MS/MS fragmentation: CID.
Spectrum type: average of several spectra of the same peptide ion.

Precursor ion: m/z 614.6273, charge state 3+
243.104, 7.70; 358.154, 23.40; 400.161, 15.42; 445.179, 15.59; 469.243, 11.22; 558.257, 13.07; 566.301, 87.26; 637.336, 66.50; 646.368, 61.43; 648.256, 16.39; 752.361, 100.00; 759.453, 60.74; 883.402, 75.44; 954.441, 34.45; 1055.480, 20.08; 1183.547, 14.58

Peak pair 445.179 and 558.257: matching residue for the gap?
Subtraction gives 113.078, which matches the residue mass of leucine or isoleucine (L/I) (113.084).

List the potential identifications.
GANMAITGATAMDAPFFR
P(correct): 0.99

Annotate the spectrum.
b3+ = 243.10 | b5+ = 445.18 | y3+ = 469.24 | b6+ = 558.26 | y4+ = 566.30 | y5+ = 637.34 | y6+ = 752.36 | y7+ = 883.40 | y8+ = 954.44 | y9+ = 1055.48 | y11+ = 1183.55

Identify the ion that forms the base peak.
m/z 752.361 = y6+; the last 6 residues (DAPFFR), charge 1+.

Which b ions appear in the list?
b3, b5 and b6.

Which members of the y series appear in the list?
y3, y4, y5, y6, y7, y8, y9 and y11.

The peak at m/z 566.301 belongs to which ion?
The peak at m/z 566.301 belongs to y4+, i.e. the last 4 residues (PFFR), charge 1+.